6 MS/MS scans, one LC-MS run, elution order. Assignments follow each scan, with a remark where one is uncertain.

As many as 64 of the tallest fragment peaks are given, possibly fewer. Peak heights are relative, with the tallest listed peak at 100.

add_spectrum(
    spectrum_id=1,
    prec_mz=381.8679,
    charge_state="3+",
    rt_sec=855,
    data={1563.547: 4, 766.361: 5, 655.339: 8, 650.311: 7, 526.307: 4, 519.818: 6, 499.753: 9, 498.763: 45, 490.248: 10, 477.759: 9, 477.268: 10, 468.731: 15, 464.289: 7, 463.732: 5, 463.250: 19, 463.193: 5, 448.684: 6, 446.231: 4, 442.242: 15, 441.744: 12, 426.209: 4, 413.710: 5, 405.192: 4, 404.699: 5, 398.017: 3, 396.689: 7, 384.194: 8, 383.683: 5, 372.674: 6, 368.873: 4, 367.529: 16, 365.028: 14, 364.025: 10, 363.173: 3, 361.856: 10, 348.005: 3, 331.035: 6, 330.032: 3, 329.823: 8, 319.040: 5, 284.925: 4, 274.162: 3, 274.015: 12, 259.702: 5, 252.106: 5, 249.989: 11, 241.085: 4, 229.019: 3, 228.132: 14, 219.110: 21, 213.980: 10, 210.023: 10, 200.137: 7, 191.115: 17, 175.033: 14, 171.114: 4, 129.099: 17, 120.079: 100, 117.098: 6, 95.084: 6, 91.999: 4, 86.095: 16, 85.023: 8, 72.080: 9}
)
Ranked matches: none found

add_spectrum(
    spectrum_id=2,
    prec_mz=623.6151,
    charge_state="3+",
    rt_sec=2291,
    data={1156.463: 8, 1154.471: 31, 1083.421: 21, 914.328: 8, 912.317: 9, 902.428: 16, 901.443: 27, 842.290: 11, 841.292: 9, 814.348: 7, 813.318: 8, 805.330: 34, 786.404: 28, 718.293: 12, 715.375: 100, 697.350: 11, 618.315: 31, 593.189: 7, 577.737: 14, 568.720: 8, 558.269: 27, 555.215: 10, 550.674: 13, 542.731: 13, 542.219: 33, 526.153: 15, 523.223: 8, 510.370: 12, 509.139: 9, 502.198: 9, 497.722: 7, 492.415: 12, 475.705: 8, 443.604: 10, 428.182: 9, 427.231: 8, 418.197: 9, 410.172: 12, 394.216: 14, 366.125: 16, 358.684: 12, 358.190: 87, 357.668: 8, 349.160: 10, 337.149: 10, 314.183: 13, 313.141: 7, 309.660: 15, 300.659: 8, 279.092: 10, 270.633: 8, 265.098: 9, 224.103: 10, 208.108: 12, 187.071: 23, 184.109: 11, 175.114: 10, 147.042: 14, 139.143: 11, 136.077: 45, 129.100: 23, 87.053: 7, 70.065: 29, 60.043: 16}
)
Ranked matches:
1. EN[Deamidated]PSIC[Carbamidomethyl]TYDAPSINER with an M+2 precursor (50%)
2. ENPSIC[Carbamidomethyl]TYDAPSINER with an M+3 precursor (35%)
Protein match: Stilbene synthase 5 (STS5, A0A1B2LQT1)
Assigned peaks for the first candidate: 60.043 (immonium S); 70.065 (immonium P); 87.053 (immonium N); 136.077 (immonium Y); 300.659 (y5-H2O++); 309.660 (y5++); 358.190 (y6++); 418.197 (y3); 618.315 (y5); 697.350 (y6-H2O); 715.375 (y6); 786.404 (y7); 901.443 (y8)

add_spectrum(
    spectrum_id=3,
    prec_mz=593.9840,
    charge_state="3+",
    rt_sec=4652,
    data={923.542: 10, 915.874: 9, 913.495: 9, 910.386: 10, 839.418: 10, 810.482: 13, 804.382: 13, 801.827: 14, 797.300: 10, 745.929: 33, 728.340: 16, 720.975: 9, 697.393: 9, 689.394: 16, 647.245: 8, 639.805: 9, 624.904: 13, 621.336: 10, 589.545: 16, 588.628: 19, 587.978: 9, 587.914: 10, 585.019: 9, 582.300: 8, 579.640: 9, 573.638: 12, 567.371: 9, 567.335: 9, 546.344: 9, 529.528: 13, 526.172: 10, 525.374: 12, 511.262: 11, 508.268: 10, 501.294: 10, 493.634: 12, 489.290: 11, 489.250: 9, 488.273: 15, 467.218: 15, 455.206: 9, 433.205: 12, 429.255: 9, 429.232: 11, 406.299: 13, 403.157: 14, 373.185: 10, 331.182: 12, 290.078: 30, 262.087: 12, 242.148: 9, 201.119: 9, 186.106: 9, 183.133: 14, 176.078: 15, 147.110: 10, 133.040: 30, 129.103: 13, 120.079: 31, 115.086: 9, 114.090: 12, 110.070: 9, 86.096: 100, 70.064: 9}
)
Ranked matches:
1. C[Carbamidomethyl]ELEDPLILIHEK[Carbamyl]K (35%)
Assigned peaks: 70.064 (immonium P); 86.096 (immonium L/I); 110.070 (immonium H); 129.103 (y1-H2O); 133.040 (a1); 147.110 (y1); 262.087 (a2); 290.078 (b2); 403.157 (b3); 587.978 (parent-H2O+++); 647.245 (b5); 689.394 (y11++); 697.393 (y5); 745.929 (y12++); 810.482 (y6)

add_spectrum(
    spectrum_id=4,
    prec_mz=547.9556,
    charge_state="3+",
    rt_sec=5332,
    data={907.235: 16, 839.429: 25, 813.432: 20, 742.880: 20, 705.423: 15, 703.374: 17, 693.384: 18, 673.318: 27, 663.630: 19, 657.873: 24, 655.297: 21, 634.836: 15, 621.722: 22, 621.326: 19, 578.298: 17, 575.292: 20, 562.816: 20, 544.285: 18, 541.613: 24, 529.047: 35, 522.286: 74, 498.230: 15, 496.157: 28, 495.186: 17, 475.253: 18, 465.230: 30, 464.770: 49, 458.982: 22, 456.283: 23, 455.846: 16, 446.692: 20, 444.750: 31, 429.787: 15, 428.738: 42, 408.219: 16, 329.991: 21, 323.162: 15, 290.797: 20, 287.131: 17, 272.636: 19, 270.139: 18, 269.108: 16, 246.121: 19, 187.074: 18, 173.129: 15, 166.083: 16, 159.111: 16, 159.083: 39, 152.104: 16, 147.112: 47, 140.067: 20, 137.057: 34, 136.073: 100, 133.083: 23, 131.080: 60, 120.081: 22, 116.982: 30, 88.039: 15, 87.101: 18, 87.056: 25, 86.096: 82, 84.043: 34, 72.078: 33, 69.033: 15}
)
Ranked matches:
1. SAQSLGELYK[Carbamyl]EFVK (60%)
2. SAQSLGELYKEFVK[Carbamyl] (30%)
Protein match: phosphopyruvate hydratase (L484_004312, W9SEQ1)
Assigned peaks for the first candidate: 72.078 (immonium V); 84.043 (immonium E-H2O); 86.096 (immonium L/I); 120.081 (immonium F); 131.080 (a2); 136.073 (immonium Y); 147.112 (y1); 287.131 (b3); 428.738 (y6++); 522.286 (y4); 578.298 (y9++); 634.836 (y10++); 655.297 (b7-H2O); 673.318 (b7); 693.384 (y5); 839.429 (y6-NH3)

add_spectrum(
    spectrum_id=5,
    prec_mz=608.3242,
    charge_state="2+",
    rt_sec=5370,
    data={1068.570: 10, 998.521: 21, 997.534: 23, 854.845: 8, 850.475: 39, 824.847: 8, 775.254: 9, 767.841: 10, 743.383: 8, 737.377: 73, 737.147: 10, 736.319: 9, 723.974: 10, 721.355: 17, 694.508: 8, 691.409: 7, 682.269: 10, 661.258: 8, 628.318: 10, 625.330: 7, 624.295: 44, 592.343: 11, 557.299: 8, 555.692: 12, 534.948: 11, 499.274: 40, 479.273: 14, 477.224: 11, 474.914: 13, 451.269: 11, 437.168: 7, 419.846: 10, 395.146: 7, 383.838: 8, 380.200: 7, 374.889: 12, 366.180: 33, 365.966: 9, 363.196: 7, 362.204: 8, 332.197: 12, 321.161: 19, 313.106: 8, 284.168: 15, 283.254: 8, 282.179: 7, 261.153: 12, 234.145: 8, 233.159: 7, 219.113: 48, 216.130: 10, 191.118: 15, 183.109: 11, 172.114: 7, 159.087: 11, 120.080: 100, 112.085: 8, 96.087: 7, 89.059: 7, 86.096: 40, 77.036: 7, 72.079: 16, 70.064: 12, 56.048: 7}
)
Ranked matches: no reliable match

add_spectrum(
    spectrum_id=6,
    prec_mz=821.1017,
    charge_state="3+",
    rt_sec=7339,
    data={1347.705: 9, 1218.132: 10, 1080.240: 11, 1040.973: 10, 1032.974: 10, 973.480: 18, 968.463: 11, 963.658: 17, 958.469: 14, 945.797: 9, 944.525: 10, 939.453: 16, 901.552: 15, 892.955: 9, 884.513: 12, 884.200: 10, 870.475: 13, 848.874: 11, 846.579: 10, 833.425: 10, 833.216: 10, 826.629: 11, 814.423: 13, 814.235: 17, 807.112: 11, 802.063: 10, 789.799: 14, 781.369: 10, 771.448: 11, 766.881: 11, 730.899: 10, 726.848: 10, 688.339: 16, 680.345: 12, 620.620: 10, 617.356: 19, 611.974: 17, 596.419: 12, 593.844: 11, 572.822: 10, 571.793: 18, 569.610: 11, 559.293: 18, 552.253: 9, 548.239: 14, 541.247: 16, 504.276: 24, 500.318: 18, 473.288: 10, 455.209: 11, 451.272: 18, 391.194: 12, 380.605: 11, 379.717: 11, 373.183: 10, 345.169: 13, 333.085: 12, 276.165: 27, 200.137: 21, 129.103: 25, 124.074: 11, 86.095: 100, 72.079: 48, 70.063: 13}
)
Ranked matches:
1. SKIETELSNIC[Carbamidomethyl]DGILK[Carbamyl]LLDTR (40%)
Assigned peaks: 86.095 (immonium L/I); 276.165 (y2); 333.085 (int C[Carbamidomethyl]DG); 373.183 (y3-H2O); 391.194 (y3); 451.272 (y7++); 504.276 (y4); 593.844 (y10++); 617.356 (y5); 688.339 (b6); 771.448 (y6-NH3); 884.513 (y7-NH3); 901.552 (y7)

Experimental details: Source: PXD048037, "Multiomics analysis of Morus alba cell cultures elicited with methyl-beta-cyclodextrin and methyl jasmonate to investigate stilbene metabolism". Sample: Morus alba. The proteins underwent trypsin digestion. Spectra were acquired by CID fragmentation; the instrument was 6550 iFunnel Q-TOF LC/MS.